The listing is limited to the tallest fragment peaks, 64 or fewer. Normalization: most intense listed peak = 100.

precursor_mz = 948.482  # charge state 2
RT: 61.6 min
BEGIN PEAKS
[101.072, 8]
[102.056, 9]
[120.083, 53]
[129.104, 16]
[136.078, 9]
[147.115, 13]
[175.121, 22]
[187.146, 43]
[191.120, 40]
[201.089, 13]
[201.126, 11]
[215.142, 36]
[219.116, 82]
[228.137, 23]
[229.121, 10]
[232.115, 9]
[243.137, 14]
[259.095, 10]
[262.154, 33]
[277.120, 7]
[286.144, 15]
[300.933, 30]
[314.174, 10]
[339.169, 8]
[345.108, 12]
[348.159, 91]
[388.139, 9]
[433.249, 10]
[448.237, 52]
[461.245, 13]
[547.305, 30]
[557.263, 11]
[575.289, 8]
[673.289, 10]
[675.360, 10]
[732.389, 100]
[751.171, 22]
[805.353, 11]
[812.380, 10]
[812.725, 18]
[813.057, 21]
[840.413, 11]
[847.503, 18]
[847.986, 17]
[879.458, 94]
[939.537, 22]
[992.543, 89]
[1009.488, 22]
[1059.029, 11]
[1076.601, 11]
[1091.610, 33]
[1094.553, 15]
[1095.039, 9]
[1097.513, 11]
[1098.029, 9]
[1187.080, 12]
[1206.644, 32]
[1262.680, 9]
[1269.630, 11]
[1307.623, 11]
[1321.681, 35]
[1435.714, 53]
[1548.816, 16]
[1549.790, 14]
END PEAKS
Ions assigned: 101.072 is imm Q, 102.056 is imm E, 120.083 is imm F, 175.121 is y1, 191.120 is a2, 201.089 is internal AE, 215.142 is internal EL-CO, 219.116 is b2, 228.137 is internal LN, 243.137 is internal EL, 262.154 is y2, 314.174 is internal AEL, 345.108 is internal NDD, 348.159 is b3, 433.249 is a4, 448.237 is y3, 461.245 is b4, 547.305 is y4, 575.289 is b5, 673.289 is b6-NH3, 675.360 is y5, 732.389 is y6, 805.353 is b7, 879.458 is y7, 992.543 is y8, 1091.610 is y9, 1206.644 is y10, 1321.681 is y11, 1435.714 is y12
Possible identities:
* FAELNDDVLFGQVWSR, probability 99%
PTMs: none
Calculated monoisotopic mass: 1894.9214 Da
Explained intensity: 67%
Backbone bonds with an ion: 14 of 15
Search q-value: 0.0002
From protein: Carboxymuconolactone decarboxylase family protein (KIJ12_07095, A0A9Q3SW78)
Taxon: Leuconostoc gasicomitatum
Neutral mass: 1894.949 Da
Order taken from the database: F1-A2

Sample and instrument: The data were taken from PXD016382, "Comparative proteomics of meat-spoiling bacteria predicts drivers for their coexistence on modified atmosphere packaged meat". Conditions of this sample: material: bacterial cells; medium: meat simulation medium; time: exponential growth phase. Enzyme used for proteolysis: trypsin. Precursors were fragmented using HCD; instrument: Q Exactive HF-X.